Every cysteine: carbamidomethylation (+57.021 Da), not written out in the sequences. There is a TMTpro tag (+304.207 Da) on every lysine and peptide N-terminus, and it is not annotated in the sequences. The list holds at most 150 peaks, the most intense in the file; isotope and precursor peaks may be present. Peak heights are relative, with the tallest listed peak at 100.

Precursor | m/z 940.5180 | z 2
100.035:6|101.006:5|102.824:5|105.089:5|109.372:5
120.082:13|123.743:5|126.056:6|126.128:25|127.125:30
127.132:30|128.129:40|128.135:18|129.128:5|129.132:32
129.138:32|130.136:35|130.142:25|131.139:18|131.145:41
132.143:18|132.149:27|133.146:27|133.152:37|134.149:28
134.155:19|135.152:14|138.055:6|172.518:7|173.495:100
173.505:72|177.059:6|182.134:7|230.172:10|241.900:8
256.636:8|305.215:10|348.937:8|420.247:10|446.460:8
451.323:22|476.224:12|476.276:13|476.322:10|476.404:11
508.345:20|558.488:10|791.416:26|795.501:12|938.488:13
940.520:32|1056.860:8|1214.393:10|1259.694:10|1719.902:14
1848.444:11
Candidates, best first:
  DLEEFFSTVGK [99%]
Modifications: only the fixed ones
Molecular formula: C74[13C]14H136N14[15N]4O26
Mass error: -0.5 ppm
Intensity explained: 63%
Cleavages seen: 6 of 10
Protein: RNA-binding protein 39 (Rbm39, Q8VH51)
Residues: 168-178
Residues whose order the peaks leave open: L2-E4, S7-V9
Ion assignments: {"451.323": "y(1)", "508.345": "y(2)", "795.501": "y(5)", "420.247": "b(1)", "791.416": "b(4)", "938.488": "b(5)", "940.520": "precursor++", "120.082": "Imm-F", "305.215": "whole tag", "126.128": "reporter", "127.125": "reporter", "127.132": "reporter", "128.129": "reporter", "128.135": "reporter", "129.128": "reporter", "129.132": "reporter", "129.138": "reporter", "130.136": "reporter", "130.142": "reporter", "131.139": "reporter", "131.145": "reporter", "132.143": "reporter", "132.149": "reporter", "133.146": "reporter", "133.152": "reporter", "134.149": "reporter", "134.155": "reporter", "135.152": "reporter"}

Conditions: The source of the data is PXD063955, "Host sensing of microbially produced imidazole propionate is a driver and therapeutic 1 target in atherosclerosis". Source organism: Mus musculus. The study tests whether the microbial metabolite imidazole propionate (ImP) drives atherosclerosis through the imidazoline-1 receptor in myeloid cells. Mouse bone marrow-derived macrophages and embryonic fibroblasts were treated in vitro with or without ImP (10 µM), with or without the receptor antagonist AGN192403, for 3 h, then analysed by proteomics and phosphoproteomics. Proteolysis was carried out with trypsin. For these measurements the instrument was Orbitrap Fusion and fragmentation was done by HCD.